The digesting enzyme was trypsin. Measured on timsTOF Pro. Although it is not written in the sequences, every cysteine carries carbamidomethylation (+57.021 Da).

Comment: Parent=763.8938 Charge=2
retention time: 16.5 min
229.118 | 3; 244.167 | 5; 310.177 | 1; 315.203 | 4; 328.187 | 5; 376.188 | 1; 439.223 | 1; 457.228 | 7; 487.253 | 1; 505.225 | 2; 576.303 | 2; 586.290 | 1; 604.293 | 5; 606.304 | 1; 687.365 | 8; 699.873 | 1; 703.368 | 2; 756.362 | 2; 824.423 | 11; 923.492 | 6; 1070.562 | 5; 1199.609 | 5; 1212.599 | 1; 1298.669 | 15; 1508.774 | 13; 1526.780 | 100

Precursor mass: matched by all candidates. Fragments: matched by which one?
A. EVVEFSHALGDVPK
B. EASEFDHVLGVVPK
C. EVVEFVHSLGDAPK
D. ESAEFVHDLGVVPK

C
Looking at matched b and y ions, we get 9 for A, 1 for B, 15 for C and 1 for D.

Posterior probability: 99%
Labelled peaks: {"244.167": "y2", "315.203": "y3", "487.253": "y5", "687.365": "y7", "824.423": "y8", "923.492": "y9", "1070.562": "y10", "1199.609": "y11", "1298.669": "y12", "229.118": "b2", "328.187": "b3", "457.228": "b4", "604.293": "b5", "703.368": "b6", "1212.599": "b11", "310.177": "b3-H2O", "439.223": "b4-H2O", "586.290": "b5-H2O", "576.303": "a5", "1526.780": "prec", "376.188": "VEF internal"}